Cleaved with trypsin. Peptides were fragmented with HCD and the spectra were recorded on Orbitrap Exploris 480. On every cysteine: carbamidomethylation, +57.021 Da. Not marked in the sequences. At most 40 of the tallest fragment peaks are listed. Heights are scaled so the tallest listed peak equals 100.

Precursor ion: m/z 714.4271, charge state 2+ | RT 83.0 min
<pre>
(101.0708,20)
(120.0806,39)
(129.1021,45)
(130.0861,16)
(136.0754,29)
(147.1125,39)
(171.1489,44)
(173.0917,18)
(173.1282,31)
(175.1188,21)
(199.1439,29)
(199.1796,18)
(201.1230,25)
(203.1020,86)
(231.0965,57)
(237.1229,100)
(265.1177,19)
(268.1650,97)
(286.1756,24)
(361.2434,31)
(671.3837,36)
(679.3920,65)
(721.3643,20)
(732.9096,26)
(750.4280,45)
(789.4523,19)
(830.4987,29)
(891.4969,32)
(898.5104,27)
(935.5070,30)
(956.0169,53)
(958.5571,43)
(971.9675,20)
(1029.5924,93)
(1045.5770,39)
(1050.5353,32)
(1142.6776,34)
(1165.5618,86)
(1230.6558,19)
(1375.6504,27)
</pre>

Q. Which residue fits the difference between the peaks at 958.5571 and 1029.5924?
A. The match is alanine (A): gap 71.0353, residue mass 71.0371.

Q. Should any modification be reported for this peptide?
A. Negative.

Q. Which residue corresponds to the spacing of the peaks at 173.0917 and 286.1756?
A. The residue mass of leucine or isoleucine (L/I) is 113.0841, which matches the gap of 113.0839.

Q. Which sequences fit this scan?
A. ATLLAQDQLITLK
Probability correct: 0.99
Not ruled out: nothing close

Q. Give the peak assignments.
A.
ion	m/z
y(1)	147.1125
y(3)	361.2434
y(7)	830.4987
y(8)	958.5571
y(9)	1029.5924
y(10)	1142.6776
b(2)	173.0917
b(3)	286.1756
y(1)-H2O	129.1021
y(1)-NH3	130.0861
b(3)-H2O	268.1650
Imm-Q	101.0708
Further peaks fit a co-eluting peptide: TYDDGQAPFLFR (2+), giving y(1) 175.1188, b(2) 265.1177, y(5) 679.3920, y(6) 750.4280, y(8) 935.5070, y(9) 1050.5353, y(10) 1165.5618